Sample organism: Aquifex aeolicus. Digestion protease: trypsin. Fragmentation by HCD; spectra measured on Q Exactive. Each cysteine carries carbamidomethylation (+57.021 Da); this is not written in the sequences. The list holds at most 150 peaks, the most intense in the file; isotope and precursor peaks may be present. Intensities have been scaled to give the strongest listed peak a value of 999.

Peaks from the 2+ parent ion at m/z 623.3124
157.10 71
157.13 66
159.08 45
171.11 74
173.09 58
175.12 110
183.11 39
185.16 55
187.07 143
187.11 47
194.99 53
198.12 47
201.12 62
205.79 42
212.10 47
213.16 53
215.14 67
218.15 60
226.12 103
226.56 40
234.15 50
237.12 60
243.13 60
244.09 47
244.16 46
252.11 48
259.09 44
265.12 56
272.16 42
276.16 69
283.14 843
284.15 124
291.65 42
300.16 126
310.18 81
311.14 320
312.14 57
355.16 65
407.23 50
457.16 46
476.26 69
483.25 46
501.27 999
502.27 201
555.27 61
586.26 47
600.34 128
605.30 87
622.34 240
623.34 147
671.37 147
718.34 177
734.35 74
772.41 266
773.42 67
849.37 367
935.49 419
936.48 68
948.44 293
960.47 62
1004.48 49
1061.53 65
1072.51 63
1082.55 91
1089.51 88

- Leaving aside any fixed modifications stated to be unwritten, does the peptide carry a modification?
  Nope.

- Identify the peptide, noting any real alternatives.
  1) YFYTAVPQEK (99%)

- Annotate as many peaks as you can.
  AV internal (171.11); TA internal (173.09); PQ-CO internal (198.12); PQ internal (226.12); YT-CO internal (237.12); YT internal (265.12); TAV internal (272.16); y2 (276.16); a2 (283.14); a2 isotope (284.15); b2 (311.14); b2 isotope (312.14); y4-H2O (483.25); y4 (501.27); y4 isotope (502.27); y5 (600.34); y6 (671.37); y7 (772.41); y8 (935.49); y9 (1082.55)

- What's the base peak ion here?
  m/z 501.27 is assigned as y4, that is, the last 4 residues (PQEK), charge 1+.

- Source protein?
  NYN domain-containing protein (aq_200, O66579), residues 44 to 53.

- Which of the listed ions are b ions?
  b2.

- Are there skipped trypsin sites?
  Zero missed sites.